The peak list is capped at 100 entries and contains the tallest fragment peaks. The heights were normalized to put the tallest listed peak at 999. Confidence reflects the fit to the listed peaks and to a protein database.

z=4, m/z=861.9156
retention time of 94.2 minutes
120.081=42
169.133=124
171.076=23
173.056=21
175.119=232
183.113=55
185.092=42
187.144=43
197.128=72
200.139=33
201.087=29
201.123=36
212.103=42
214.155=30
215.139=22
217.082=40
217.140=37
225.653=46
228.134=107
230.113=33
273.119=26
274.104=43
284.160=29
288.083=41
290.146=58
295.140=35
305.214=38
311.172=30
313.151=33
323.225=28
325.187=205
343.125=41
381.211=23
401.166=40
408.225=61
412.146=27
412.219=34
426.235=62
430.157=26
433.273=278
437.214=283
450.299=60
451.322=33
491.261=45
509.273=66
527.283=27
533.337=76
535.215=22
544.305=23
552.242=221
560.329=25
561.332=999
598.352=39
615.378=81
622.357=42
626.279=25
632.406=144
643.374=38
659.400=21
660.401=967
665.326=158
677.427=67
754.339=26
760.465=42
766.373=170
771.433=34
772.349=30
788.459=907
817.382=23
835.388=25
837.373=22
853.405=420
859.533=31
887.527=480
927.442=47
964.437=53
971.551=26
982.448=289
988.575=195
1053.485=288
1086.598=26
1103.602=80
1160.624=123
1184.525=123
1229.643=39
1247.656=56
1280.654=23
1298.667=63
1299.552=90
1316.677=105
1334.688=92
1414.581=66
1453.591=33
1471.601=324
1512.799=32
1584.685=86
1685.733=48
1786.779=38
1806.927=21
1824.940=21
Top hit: [TMTpro]-QQVQVTDGSSPVQTTIGDDMAESTLDFDR
Estimated probability: 99%
Could also be: none
Molecular formula: C137[13C]7H231N37[15N]2O56S
Mass error: +0.3 ppm
Backbone bonds with an ion: 26 of 28
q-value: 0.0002
Species: Rattus norvegicus
Observed mass: 3443.633 Da
Ion assignments: 120.081 is imm(F) | 169.133 is int(PV-CO) | 173.056 is int(DG) | 175.119 is y1 | 183.113 is int(VT-H2O) | 185.092 is int(SP) | 187.144 is int(TI-CO) | 197.128 is int(PV) | 200.139 is int(QV-CO) | 201.087 is int(AE) | 201.123 is int(VT) | 212.103 is int(QT-H2O) | 215.139 is int(TI) | 217.082 is int(TD) | 228.134 is int(QV) | 230.113 is int(QT) | 273.119 is y2-NH3 | 274.104 is int(TDG) | 284.160 is int(SPV) | 288.083 is int(GDD) | 290.146 is y2 | 305.214 is cleaved tag | 325.187 is int(PVQ) | 401.166 is int(IGDD) | 412.219 is int(SPVQ) | 426.235 is int(PVQT) | 433.273 is b1 | 437.214 is y3 | 527.283 is int(PVQTT) | 533.337 is a2 | 535.215 is y4-NH3 | 544.305 is b2-NH3 | 552.242 is y4 | 561.332 is b2 | 632.406 is a3 | 643.374 is b3-NH3 | 660.401 is b3 | 665.326 is y5 | 760.465 is a4 | 766.373 is y6 | 771.433 is b4-NH3 | 788.459 is b4 | 835.388 is y7-H2O | 853.405 is y7 | 859.533 is a5 | 887.527 is b5 | 964.437 is y8-H2O | 971.551 is b6-NH3 | 982.448 is y8 | 988.575 is b6 | 1053.485 is y9 | 1103.602 is b7 | 1160.624 is b8 | 1184.525 is y10 | 1229.643 is b9-H2O | 1247.656 is b9 | 1299.552 is y11 | 1316.677 is b10-H2O | 1334.688 is b10 | 1414.581 is y12 | 1453.591 is y13-H2O | 1471.601 is y13 | 1512.799 is b12-H2O | 1584.685 is y14 | 1685.733 is y15 | 1786.779 is y16

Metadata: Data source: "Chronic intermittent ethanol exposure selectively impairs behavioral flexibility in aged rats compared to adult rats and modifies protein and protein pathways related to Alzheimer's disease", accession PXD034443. This sample is of Rattus norvegicus origin. The protease here was trypsin. Instrument used: Q Exactive HF.